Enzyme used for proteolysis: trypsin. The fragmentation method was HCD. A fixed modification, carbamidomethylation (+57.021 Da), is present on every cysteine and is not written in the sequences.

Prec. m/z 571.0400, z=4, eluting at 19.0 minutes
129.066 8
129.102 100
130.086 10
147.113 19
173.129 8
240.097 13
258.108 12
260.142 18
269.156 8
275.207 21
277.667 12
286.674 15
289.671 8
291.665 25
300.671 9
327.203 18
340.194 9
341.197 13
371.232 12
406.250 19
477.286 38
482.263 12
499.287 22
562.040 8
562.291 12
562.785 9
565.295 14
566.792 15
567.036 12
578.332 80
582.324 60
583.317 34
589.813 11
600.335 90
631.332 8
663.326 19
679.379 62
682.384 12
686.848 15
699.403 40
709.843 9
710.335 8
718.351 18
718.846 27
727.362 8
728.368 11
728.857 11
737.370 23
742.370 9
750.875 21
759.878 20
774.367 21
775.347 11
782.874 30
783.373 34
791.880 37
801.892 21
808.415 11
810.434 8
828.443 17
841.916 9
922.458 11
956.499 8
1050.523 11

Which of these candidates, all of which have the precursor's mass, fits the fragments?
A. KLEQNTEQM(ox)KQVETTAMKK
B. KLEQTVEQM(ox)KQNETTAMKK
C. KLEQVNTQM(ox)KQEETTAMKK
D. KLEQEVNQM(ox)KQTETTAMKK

B, sequence KLEQTVEQM(ox)KQNETTAMKK. Count of matched b and y ions: 15 for A, 25 for B, 14 for C and 16 for D.

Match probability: 99%
Peaks accounted for: y1+ (147.113), y2+ (275.207), y3+ (406.250), y4+ (477.286), y5+ (578.332), y5++ (289.671), y6+ (679.379), y6++ (340.194), y7+ (808.415), y8+ (922.458), y9+ (1050.523), y10++ (589.813), y11++ (663.326), y12++ (727.362), y13++ (791.880), y18+++ (718.351), b3+ (371.232), b4+ (499.287), b5+ (600.335), b5++ (300.671), b6+ (699.403), b7+ (828.443), b8+ (956.499), b12++ (737.370), b13++ (801.892), y1-H2O+ (129.102), y1-NH3+ (130.086), y11-CH4SO++ (631.332), y12-NH3++ (718.846), y13-CH4SO++ (759.878), y13-H2O++ (782.874), y13-NH3++ (783.373), b4-NH3+ (482.263), b5-H2O+ (582.324), b5-H2O++ (291.665), b6-H2O++ (341.197), b7-H2O+ (810.434), b12-H2O++ (728.368), b12-NH3++ (728.857), precursor-NH3++++ (566.792), int(EQ-H2O) (240.097), int(EQ) (258.108), int(MK) (260.142)